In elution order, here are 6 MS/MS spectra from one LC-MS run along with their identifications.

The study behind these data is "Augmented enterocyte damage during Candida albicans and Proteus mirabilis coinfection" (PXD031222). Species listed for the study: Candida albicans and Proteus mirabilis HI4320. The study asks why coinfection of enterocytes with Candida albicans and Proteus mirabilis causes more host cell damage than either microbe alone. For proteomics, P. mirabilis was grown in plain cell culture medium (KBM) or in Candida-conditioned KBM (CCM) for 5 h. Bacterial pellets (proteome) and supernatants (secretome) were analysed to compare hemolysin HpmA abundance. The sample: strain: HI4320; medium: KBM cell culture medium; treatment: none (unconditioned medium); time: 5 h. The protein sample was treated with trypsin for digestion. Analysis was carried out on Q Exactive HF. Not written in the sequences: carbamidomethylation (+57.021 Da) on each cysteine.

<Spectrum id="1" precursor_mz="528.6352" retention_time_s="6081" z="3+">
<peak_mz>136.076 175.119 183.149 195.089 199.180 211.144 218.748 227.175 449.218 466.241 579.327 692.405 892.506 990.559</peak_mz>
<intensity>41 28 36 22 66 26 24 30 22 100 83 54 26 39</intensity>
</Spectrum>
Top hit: LLTEHGLQLLGYAR - strong
Modifications: none
Observed mass: 1582.884 Da
Annotation:
ion	m/z
y1	175.119
y4	466.241
y5	579.327
y6	692.405
y9	990.559
b2	227.175
b8	892.506
y4-NH3	449.218
a2	199.180
int(HG)	195.089
Imm-Y	136.076

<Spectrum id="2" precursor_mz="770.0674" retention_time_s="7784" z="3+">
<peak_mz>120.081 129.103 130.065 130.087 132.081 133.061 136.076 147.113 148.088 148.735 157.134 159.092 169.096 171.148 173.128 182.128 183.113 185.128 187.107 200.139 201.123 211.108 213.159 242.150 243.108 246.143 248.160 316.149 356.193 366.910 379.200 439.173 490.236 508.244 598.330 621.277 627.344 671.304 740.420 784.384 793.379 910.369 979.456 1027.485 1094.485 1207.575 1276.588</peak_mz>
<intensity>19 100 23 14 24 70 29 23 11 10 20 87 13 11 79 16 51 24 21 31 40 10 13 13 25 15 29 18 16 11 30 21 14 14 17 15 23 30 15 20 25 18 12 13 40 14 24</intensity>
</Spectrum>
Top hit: AAKPTASLQSLDVNQLYEMTK - strong
Modifications: none
Observed mass: 2307.180 Da
Annotation:
ion	m/z
y1	147.113
y2	248.160
y3	379.200
y4	508.244
y5	671.304
y6	784.384
b7	627.344
b8	740.420
y1-H2O	129.103
y1-NH3	130.087
y4-H2O	490.236
Imm-Y	136.076

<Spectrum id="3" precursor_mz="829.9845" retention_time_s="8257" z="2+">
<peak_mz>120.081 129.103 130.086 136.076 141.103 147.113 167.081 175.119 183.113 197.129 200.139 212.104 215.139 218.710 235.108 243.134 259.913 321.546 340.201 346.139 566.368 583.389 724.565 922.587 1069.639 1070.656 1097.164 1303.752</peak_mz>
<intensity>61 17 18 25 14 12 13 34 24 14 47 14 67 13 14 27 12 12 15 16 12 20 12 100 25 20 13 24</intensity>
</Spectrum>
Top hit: EILSFFPNKPVVLR - strong
Modifications: none
Observed mass: 1657.954 Da
Annotation:
ion	m/z
y1	175.119
y5	583.389
y8	922.587
y9	1069.639
y11	1303.752
b2	243.134
y5-NH3	566.368
a2	215.139
int(PV)	197.129
int(PN)	212.104
int(SF)	235.108
int(PNK)	340.201
Imm-F	120.081

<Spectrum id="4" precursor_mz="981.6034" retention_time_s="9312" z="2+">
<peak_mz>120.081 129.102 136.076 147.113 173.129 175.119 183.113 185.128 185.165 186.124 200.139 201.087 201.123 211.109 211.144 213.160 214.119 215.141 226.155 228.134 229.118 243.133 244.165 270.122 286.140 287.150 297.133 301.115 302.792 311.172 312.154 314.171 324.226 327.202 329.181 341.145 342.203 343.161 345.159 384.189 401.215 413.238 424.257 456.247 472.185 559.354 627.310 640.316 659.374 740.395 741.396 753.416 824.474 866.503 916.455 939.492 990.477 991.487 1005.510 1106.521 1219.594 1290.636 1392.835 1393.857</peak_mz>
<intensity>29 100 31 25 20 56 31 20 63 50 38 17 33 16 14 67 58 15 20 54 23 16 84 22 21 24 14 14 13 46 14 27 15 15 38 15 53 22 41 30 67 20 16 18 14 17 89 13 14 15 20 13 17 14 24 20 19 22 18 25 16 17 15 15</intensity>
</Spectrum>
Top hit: QVTLKPTVINDLLVALPK - strong
Modifications: none
Observed mass: 1961.192 Da
Annotation:
ion	m/z
y1	147.113
y2	244.165
y13	1392.835
b2	228.134
b3	329.181
y1-H2O	129.102
y2-H2O	226.155
b2-NH3	211.109
b3-H2O	311.172
b3-NH3	312.154
b4-H2O	424.257
a2	200.139

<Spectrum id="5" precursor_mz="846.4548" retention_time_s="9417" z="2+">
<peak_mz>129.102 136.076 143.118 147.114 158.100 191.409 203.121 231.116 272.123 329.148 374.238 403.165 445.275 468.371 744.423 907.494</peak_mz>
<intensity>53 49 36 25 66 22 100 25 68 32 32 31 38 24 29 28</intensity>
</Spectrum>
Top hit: MVDGVGILYGIEANIK - strong
Modifications: none
Observed mass: 1690.895 Da
Annotation:
ion	m/z
y1	147.114
y3	374.238
y4	445.275
y7	744.423
y8	907.494
b2	231.116
b4	403.165
y1-H2O	129.102
a2	203.121
int(VDG)	272.123
Imm-Y	136.076

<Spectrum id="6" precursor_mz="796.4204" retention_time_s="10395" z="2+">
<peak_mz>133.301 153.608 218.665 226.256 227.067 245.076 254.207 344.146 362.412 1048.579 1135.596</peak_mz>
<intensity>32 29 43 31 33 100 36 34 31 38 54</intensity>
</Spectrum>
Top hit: EDVISALATLAFEGR - strong
Modifications: none
Observed mass: 1590.826 Da
Annotation:
ion	m/z
y10	1048.579
y11	1135.596
b2	245.076
b3	344.146
b2-H2O	227.067